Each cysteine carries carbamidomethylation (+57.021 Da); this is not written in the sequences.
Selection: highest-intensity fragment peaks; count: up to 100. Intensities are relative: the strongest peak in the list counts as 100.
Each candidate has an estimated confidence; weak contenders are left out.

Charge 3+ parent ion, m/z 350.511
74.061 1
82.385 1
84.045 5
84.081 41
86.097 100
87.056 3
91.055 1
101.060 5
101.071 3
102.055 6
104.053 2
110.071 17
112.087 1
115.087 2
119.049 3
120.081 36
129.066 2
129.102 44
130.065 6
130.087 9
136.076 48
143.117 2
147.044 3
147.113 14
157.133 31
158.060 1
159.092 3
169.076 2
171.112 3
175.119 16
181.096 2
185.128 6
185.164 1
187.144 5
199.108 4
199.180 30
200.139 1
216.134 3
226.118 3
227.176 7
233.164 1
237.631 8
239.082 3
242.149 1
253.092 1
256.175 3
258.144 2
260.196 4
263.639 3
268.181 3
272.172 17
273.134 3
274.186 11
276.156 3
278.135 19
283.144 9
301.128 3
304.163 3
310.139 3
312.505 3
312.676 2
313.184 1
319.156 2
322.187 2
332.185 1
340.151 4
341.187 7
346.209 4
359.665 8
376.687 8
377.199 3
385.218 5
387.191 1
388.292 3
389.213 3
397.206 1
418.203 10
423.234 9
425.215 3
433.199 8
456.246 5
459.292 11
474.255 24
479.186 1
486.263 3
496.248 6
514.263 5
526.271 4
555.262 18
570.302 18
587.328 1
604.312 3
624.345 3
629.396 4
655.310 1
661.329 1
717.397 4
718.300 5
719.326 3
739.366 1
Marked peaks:
  175.119 y1
  304.163 y2
  418.203 y3
  555.262 y4
  278.135 y4^2
  359.665 y5^2
  433.199 y6^2
  185.128 b2
  157.133 a2
  273.134 int YH-CO
  301.128 int YH
  84.045 E-H2O immonium
  86.097 L/I immonium
  87.056 N immonium
  102.055 E immonium
  110.071 H immonium
  112.087 R-NH3 immonium
  120.081 F immonium
  136.076 Y immonium
Best match: AIFYHNER
Confidence: 0.99
Theoretical neutral mass: 1048.5090 Da | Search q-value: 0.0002 | Source protein: G-protein-signaling modulator 2 (100122113, A0A7M7QF42) | Protein positions: 221-228 | Measured neutral mass: 1048.511 Da | Order taken from the database: A1-I2
Further peaks fit a co-eluting peptide: RVEEFKLK/3 at m/z 350.21, with y1 147.113, b2 256.175, y2 260.196, b3 385.218, y3 388.292, b4 514.263, b5 661.329

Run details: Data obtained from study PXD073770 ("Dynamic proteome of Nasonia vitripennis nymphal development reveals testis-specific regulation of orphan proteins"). Organism(s): Nasonia vitripennis. The peptides result from digestion with trypsin. Which instrument? Q Exactive HF.